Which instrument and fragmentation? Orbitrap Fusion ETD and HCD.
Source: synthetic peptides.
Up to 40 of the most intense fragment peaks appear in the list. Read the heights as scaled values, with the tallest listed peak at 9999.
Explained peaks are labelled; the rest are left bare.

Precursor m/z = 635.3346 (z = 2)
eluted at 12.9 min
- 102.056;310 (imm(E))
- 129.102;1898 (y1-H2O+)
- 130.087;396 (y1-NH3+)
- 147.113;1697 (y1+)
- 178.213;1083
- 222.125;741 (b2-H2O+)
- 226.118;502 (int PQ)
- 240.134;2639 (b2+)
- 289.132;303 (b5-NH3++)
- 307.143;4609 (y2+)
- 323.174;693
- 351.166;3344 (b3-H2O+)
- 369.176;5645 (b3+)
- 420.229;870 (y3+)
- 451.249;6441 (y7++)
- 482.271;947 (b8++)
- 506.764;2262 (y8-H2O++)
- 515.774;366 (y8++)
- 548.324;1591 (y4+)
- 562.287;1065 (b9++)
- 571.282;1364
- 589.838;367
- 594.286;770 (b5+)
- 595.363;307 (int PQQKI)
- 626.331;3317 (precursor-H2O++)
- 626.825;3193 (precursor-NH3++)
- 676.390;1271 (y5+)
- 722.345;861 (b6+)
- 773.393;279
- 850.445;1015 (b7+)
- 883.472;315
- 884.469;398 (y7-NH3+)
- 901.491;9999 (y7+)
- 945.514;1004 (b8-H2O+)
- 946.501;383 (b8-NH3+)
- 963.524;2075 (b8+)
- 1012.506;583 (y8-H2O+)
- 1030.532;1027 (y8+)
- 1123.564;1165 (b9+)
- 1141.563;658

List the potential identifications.
[-17.0265]-QKEPQQKIC[+57.0215]K [99%]

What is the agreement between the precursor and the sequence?
The m/z calculates to 635.3346, so the error is 0.0 ppm.

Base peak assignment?
The peak at m/z 901.491 comes from y7+, that is, the last 7 residues (PQQKICK), charge 1+.